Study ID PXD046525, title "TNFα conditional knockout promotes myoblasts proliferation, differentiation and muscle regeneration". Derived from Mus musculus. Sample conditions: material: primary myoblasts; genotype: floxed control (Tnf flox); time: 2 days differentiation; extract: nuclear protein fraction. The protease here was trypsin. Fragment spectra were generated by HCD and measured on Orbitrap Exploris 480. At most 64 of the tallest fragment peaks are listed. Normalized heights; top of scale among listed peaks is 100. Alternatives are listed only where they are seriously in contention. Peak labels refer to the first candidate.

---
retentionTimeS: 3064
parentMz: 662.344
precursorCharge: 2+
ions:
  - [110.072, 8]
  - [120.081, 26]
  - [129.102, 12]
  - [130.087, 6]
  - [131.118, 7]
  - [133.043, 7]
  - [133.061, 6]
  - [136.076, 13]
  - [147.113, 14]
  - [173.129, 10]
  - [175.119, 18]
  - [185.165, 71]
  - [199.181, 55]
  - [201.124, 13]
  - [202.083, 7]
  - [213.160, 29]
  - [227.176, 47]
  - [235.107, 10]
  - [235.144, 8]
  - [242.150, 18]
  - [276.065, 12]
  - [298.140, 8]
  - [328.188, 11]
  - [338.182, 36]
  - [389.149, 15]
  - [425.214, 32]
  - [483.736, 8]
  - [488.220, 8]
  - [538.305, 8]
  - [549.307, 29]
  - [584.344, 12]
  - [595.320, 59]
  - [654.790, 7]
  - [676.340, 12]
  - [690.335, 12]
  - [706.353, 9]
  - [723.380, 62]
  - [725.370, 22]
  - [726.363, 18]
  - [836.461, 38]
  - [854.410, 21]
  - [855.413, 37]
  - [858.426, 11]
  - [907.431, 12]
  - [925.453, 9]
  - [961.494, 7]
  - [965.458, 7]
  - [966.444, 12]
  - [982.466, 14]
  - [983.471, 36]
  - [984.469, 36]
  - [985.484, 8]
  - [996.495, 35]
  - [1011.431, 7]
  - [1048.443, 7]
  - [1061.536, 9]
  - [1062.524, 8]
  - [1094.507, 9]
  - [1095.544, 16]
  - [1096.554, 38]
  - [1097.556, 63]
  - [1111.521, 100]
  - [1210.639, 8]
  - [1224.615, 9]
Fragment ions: Imm-C(cam) = 133.04, Imm-Y = 136.08, internal IS-CO = 173.13, y1 = 175.12, a2 = 185.17, internal IS = 201.12, b2 = 213.16, internal LQ = 242.15, internal DC(cam) = 276.07, b3 = 328.19, y2 = 338.18, internal LDC(cam) = 389.15, y3 = 425.21, b4 = 488.22, y4 = 538.31, y5 = 595.32, y6-NH3 = 706.35, y6 = 723.38, y7 = 836.46, y8 = 996.50, y9-NH3 = 1094.51, y9 = 1111.52, y10 = 1224.62
Proposed sequence: VLDC(cam)LQGISYR, very high
Chemical formula: C57H94N16O18S; Calculated mass: 1322.6653 Da; Share of listed intensity explained: 47%; Cleavages seen: 10 of 10; From protein: E3 ubiquitin-protein ligase RNF213 (Rnf213, E9Q555); Residues: 761-771; Taxon: Mus musculus; Neutral mass: 1322.673 Da; Residues whose order the peaks leave open: none